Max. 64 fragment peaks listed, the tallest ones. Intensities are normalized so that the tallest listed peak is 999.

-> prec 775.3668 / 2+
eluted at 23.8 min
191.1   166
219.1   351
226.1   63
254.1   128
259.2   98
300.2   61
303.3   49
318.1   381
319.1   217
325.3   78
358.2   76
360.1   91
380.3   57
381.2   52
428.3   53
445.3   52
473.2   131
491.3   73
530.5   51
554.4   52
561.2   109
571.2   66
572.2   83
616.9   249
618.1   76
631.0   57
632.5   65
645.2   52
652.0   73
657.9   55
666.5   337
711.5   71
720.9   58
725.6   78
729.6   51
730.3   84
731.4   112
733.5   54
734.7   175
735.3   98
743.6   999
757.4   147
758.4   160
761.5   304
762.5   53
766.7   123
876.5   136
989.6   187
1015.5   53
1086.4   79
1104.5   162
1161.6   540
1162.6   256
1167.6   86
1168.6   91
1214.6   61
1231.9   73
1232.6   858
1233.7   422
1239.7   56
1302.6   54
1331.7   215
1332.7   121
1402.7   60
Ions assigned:
191.1 → a2
219.1 → b2
300.2 → b3-H2O
318.1 → b3
428.3 → b5-H2O
473.2 → y5-H2O
491.3 → y5
561.2 → b6
616.9 → y12++
666.5 → y13++
761.5 → y7
762.5 → y7 iso1
766.7 → precursor-H2O++
876.5 → y8
989.6 → y9
1104.5 → y10
1161.6 → y11
1162.6 → y11 iso1
1232.6 → y12
1233.7 → y12 iso1
1302.6 → b13
1331.7 → y13
1332.7 → y13 iso1
1402.7 → y14
Top hit: M(+15.99)AVAGDLDNRGDATK
Match probability: 99%
Could also be: none close
Calculated mass: 1548.7202 Da; Error: -0.8 ppm; Explained intensity: 56%; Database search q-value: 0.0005; Observed mass: 1548.719 Da; Order not fixed by the main ion series: N9-R10, G11-A13, T14-K15

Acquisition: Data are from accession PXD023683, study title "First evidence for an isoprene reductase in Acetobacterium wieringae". Cleaved with trypsin. The peptide ions were fragmented by HCD; the mass spectrometer was Orbitrap Fusion Lumos. Fragments were measured at unit resolution, so match them within 0.5 m/z.